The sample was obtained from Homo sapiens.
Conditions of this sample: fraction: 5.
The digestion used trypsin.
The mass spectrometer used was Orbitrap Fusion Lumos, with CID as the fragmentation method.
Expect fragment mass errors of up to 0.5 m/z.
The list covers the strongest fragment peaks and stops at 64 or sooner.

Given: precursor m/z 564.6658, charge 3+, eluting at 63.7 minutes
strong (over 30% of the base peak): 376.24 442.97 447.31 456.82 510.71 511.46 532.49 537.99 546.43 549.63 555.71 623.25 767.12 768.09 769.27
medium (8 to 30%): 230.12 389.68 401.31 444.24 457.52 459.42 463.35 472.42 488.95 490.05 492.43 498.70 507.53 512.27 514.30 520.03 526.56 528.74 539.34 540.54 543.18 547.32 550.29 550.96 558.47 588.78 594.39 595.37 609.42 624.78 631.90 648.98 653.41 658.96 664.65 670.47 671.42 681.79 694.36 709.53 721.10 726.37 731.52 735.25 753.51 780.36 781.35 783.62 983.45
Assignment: (tmt)-RNAVLEADFAK(tmt)
Probability correct: 98%
Other possibilities: none close
Modified residues: a TMT 6/10/11-plex tag on the N-terminus and a TMT 6/10/11-plex tag on K11
Formula: C70[13C]8H128N18[15N]2O21
Calculated monoisotopic mass: 1690.9772 Da
Mass error: -1.0 ppm
Share of listed intensity explained: 27%
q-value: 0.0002
Organism: Homo sapiens
Measured neutral mass: 1690.976 Da
Residues the ladder does not order: R1-V4, L5-E6
Identified fragments:
376.24,y1+
447.31,y2+
456.82,b6++
472.42,a2+
492.43,b7++
549.63,b8++
594.39,y3+
595.37,y3+ M+1
623.25,b9++
653.41,b4-NH3+
658.96,b10++
670.47,b4+
709.53,y4+
780.36,y5+